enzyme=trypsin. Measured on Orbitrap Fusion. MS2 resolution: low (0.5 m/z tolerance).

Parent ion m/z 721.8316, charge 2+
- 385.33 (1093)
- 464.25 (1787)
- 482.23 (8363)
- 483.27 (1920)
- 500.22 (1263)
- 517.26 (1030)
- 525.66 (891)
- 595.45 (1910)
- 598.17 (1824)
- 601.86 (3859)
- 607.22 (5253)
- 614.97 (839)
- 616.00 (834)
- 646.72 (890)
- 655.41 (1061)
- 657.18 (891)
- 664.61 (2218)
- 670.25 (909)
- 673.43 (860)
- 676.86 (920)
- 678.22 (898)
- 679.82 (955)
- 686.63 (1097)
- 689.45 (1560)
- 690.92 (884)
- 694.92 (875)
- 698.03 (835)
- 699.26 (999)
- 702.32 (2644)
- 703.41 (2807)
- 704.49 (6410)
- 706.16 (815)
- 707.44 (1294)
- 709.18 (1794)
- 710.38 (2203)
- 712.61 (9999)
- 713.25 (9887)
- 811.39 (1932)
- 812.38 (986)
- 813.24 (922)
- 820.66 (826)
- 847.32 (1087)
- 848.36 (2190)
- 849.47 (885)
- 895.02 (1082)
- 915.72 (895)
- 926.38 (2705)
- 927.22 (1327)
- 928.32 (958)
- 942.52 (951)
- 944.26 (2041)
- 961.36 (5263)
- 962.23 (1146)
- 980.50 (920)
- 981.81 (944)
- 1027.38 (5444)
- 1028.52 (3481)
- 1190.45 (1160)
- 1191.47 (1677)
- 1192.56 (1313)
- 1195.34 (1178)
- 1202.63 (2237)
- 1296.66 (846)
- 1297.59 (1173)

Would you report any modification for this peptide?
No reportable modification.

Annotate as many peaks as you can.
385.33 y3 +HTK
482.23 y4 +P
595.45 y5 +L
710.38 y6 +D
811.39 y7 +T
926.38 y8 +D
1027.38 y9 +T
607.22 y10++ +W
517.26 b4
848.36 b7 +DTD
961.36 b8 +L
1296.66 b11 +PHT
500.22 b4-NH3
712.61 precursor-H2O++
483.27 y4 isotope
812.38 y7 isotope
849.47 b7 isotope
927.22 y8 isotope
962.23 b8 isotope
1028.52 y9 isotope

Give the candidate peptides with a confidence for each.
DNWTDTDLPHTK, confident, 99%

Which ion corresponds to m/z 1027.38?
The identity of the m/z 1027.38 peak is y9: the last 9 residues (TDTDLPHTK), charge 1+.